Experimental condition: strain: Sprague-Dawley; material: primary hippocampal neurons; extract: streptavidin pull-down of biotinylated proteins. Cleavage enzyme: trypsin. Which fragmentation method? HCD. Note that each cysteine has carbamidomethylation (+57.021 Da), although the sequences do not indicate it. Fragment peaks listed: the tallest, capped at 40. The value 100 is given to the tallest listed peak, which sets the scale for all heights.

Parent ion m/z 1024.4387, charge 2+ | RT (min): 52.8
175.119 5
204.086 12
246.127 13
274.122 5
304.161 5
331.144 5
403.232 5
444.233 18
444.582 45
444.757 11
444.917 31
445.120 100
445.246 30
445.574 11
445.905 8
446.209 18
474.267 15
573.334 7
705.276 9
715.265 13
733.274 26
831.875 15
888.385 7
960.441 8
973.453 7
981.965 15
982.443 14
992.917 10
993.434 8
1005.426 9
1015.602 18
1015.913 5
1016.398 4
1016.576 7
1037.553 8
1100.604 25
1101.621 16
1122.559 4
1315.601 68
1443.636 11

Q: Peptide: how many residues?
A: Residues: 19.

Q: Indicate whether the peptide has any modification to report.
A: No modifications to list.

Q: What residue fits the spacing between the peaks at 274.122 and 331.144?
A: The difference is 57.022, which corresponds to glycine (G), residue mass 57.021.

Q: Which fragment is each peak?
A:
m/z 175.119: y1 +R
m/z 304.161: y2 +E
m/z 403.232: y3 +V
m/z 474.267: y4 +A
m/z 573.334: y5 +V
m/z 1315.601: y11
m/z 274.122: b2 +CL
m/z 331.144: b3 +G
m/z 733.274: b8
m/z 715.265: b8-H2O
m/z 246.127: a2
m/z 705.276: a8

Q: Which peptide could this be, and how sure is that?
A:
1) CLGGGCGAPEEEEEVAVER: 0.99

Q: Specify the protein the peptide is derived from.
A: Anoctamin (Ano8, A0A8I6GCQ3), residues 585 to 603.